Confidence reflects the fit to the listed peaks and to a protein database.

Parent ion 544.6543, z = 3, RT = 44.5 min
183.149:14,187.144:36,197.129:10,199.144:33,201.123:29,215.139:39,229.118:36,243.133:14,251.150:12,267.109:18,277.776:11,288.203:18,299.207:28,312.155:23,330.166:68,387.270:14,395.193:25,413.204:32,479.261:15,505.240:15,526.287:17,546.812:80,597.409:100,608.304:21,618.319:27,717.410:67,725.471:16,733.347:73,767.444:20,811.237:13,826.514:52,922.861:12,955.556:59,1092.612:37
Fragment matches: {"199.144": "b2", "201.123": "int DL-CO", "229.118": "int DL", "251.150": "int LH", "267.109": "int HE", "288.203": "y2", "299.207": "y5++", "387.270": "y3", "479.261": "int DLLH", "546.812": "y9++", "597.409": "y5", "717.410": "y12++", "725.471": "y6", "826.514": "y7", "955.556": "y8", "1092.612": "y9"}
Top hit: VVDLLHETQPLVLR [secure, 99%]
Modified residues: none
Chemical formula: C74H126N20O21
Error: +0.3 ppm
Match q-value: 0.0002
From protein: Alcohol dehydrogenase, zinc-containing (CT1275, Q8KCY2)
Location: 6-19
Measured neutral mass: 1630.941 Da
Order taken from the database: D3-L5, P10-L11, L13-R14

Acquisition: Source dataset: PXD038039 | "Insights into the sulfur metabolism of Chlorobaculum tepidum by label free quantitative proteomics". The sample comes from Chlorobaculum tepidum TLS. The sample: material: extracellular sulfur globules; time: 20 hours post incubation. The peptides come from proteins digested with trypsin. Fragmented using HCD.